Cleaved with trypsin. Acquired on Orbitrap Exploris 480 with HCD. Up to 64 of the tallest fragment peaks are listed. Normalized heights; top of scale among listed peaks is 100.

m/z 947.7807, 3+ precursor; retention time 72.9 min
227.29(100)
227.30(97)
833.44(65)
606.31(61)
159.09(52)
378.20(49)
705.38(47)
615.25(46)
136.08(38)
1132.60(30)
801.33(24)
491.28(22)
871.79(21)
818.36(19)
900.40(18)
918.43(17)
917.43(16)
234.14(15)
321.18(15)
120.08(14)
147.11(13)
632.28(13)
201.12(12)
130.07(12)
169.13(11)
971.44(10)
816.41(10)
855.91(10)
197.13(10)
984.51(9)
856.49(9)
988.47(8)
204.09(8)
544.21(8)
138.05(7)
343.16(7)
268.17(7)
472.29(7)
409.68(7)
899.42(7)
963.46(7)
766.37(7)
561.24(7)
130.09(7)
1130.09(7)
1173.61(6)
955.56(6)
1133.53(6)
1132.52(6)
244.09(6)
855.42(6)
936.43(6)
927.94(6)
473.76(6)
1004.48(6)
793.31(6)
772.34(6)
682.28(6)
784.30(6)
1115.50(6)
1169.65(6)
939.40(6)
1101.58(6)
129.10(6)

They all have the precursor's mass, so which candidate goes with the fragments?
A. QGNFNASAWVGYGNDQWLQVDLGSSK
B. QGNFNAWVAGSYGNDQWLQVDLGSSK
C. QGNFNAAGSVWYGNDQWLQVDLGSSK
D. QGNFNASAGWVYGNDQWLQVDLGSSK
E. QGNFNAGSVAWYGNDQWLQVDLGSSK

The peptide is QGNFNAWVAGSYGNDQWLQVDLGSSK (B).

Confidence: 99%
Assigned peaks: F immonium at 120.08, y1-H2O at 129.10, y1-NH3 at 130.09, Y immonium at 136.08, y1 at 147.11, W immonium at 159.09, y2 at 234.14, int(DQ) at 244.09, y3 at 321.18, int(QVD) at 343.16, y4 at 378.20, y9++ at 473.76, y5 at 491.28, b5-NH3 at 544.21, b5 at 561.24, y6 at 606.31, b6-NH3 at 615.25, b6 at 632.28, y7 at 705.38, b7-NH3 at 801.33, y8-NH3 at 816.41, b7 at 818.36, y8 at 833.44, y15++ at 855.42, y15++ iso1 at 855.91, b8-H2O at 899.42, b8-NH3 at 900.40, b8 at 917.43, y17-H2O++ at 918.43, b9-NH3 at 971.44, b9 at 988.47, b11 at 1132.52, y10 at 1132.60, b11 iso1 at 1133.53